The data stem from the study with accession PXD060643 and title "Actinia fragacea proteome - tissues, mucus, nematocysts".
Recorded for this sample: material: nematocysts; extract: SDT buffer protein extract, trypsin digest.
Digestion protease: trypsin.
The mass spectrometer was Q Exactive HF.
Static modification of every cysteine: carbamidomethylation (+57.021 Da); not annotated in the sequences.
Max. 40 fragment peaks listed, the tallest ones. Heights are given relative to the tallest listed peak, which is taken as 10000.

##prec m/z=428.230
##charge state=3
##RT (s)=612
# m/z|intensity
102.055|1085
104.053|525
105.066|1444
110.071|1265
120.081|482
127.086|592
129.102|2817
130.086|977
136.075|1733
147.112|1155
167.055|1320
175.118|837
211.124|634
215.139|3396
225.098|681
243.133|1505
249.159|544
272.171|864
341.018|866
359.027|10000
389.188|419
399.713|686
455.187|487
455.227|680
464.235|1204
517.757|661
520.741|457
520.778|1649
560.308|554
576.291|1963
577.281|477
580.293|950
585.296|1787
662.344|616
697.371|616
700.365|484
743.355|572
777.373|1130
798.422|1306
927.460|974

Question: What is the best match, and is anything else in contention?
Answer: IEIETHRQEK
ID confidence: 99%
Close rivals: none

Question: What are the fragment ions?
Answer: 147.11 y1, 560.31 y4, 697.37 y5, 798.42 y6, 399.71 y6^2+, 927.46 y7, 464.24 y7^2+, 520.78 y8^2+, 585.30 y9^2+, 243.13 b2, 129.10 y1-18, 130.09 y1-17, 455.23 y7-18^2+, 576.29 y9-18^2+, 215.14 a2, 102.06 imm E, 110.07 imm H

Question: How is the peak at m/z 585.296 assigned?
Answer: The ion at m/z 585.296 is y9^2+, corresponding to the last 9 residues (EIETHRQEK), charge 2+.